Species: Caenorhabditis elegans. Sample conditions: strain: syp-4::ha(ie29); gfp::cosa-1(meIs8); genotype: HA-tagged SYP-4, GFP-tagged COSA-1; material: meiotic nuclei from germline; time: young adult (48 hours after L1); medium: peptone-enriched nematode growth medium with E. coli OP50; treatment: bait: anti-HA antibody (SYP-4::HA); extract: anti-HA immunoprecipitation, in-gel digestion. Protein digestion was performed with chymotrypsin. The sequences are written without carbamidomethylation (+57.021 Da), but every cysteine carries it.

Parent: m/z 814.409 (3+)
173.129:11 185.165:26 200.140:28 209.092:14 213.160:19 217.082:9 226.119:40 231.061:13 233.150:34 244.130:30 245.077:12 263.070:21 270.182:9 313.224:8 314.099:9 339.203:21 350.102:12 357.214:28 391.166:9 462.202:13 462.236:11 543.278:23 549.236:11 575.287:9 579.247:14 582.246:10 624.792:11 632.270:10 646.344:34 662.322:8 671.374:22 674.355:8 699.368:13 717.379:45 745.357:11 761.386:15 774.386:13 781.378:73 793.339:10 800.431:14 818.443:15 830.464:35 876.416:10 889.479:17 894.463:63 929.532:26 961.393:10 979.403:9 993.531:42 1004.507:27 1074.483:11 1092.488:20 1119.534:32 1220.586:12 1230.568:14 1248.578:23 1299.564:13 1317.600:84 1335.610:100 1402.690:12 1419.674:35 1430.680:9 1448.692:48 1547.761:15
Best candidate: DKLGEKFADDESIVIAKM[Oxidation]DSTL
Posterior probability: 0.99
Mods: oxidation on M18 | Elemental formula: C105H173N25O39S | Monoisotopic mass: 2440.2043 Da | Share of listed intensity explained: 81% | Bonds covered: 15 of 21 | From protein: Protein disulfide-isomerase 2 (pdi-2, Q17770) | Position in protein: 404-425 | Protein's organism: Caenorhabditis elegans
Fragment ions: 185.165 internal IV-CO, 200.140 internal AK, 213.160 internal IV, 217.082 internal ES, 226.119 b(2)-H2O, 231.061 internal DD, 233.150 y(2), 244.130 b(2), 245.077 internal DE, 263.070 internal M[Oxidation]D, 313.224 internal IAK, 339.203 b(3)-H2O, 350.102 internal M[Oxidation]DS, 357.214 b(3), 391.166 internal KM[Oxidation]D, 462.202 internal AKM[Oxidation]D, 462.236 internal GEKF, 543.278 b(5), 582.246 y(5), 624.792 b(11)++, 646.344 y(6)-CH4SO, 671.374 b(6), 717.379 y(7)-CH4SO, 774.386 b(14)++, 781.378 y(7), 800.431 b(7)-H2O, 818.443 b(7), 830.464 y(8)-CH4SO, 889.479 b(8), 894.463 y(8), 929.532 y(9)-CH4SO, 993.531 y(9), 1004.507 b(9), 1119.534 b(10), 1220.586 a(11), 1230.568 b(11)-H2O, 1248.578 b(11), 1317.600 b(12)-H2O, 1335.610 b(12), 1430.680 b(13)-H2O, 1448.692 b(13), 1547.761 b(14)